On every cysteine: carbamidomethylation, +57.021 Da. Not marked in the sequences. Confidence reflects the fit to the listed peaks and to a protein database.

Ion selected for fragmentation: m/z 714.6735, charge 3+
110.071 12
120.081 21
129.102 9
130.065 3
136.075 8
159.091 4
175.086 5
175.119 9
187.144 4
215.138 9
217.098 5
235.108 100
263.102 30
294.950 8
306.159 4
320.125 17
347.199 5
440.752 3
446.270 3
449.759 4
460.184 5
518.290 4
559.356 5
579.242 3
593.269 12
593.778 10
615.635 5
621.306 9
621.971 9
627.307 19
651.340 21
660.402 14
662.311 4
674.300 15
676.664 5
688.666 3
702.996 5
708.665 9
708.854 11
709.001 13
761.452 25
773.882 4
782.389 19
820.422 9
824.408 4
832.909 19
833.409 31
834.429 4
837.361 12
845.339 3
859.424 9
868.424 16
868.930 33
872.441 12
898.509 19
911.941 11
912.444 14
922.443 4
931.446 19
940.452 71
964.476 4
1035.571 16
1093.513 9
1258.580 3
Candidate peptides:
1. DFGSATFDHEHHTTIVATR - 99%
Mods: none
Formula: C93H136N28O31
Theoretical neutral mass: 2140.9926 Da
Explained intensity: 77%
Protein match: Dual specificity protein kinase CLK3 (CLK3, P49761)
Location: 320-338
Observed mass: 2140.999 Da
Order taken from the database: D1-F2, H9-E10, A17-T18
Interpreted peaks:
* 175.12 = y1
* 347.20 = y3
* 446.27 = y4
* 559.36 = y5
* 660.40 = y6
* 761.45 = y7
* 898.51 = y8
* 449.76 = y8²⁺
* 1035.57 = y9
* 518.29 = y9²⁺
* 651.34 = y11²⁺
* 708.85 = y12²⁺
* 782.39 = y13²⁺
* 832.91 = y14²⁺
* 868.42 = y15²⁺
* 911.94 = y16²⁺
* 940.45 = y17²⁺
* 627.31 = y17³⁺
* 263.10 = b2
* 320.13 = b3
* 579.24 = b6
* 440.75 = y8-H2O²⁺
* 773.88 = y13-NH3²⁺
* 859.42 = y15-H2O²⁺
* 931.45 = y17-H2O²⁺
* 460.18 = b5-H2O
* 235.11 = a2
* 708.67 = parent-H2O³⁺
* 709.00 = parent-NH3³⁺
* 187.14 = int TI-CO
* 215.14 = int TI
* 110.07 = imm H
* 120.08 = imm F
* 833.41 = y14²⁺ isotope
* 868.93 = y15²⁺ isotope
* 912.44 = y16²⁺ isotope

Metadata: Organism of origin: Homo sapiens. The peptide ions were fragmented by HCD.